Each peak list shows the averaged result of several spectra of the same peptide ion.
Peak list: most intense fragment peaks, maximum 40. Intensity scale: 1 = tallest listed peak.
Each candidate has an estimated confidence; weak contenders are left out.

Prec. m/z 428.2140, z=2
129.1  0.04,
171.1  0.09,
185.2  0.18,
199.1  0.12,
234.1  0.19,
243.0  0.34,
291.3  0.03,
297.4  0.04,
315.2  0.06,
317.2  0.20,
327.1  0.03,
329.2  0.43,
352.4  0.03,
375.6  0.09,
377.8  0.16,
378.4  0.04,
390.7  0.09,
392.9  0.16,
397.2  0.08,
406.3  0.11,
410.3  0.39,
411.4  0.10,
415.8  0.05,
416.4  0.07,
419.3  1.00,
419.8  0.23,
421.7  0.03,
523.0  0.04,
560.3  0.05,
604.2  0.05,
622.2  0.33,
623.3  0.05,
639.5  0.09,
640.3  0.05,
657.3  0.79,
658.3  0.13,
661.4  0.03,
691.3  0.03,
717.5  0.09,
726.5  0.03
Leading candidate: TPPPNDSK
Est. probability: 99%
Runners-up: nothing close
Modifications: none
Species: Schizosaccharomyces pombe
Order taken from the database: P4-D6, S7-K8
Identified fragments: 129.1 [y1-H2O], 171.1 [a2], 199.1 [b2], 234.1 [y2], 329.2 [y6^2+], 377.8 [y7^2+], 419.3 [p-H2O^2+], 560.3 [y5], 604.2 [b6-H2O], 622.2 [b6], 623.3 [b6 13C], 657.3 [y6], 658.3 [y6 13C], 691.3 [b7-H2O]

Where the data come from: The sample is from Schizosaccharomyces pombe. The peptide ions were fragmented by CID. Expect fragment mass errors of up to 0.5 m/z.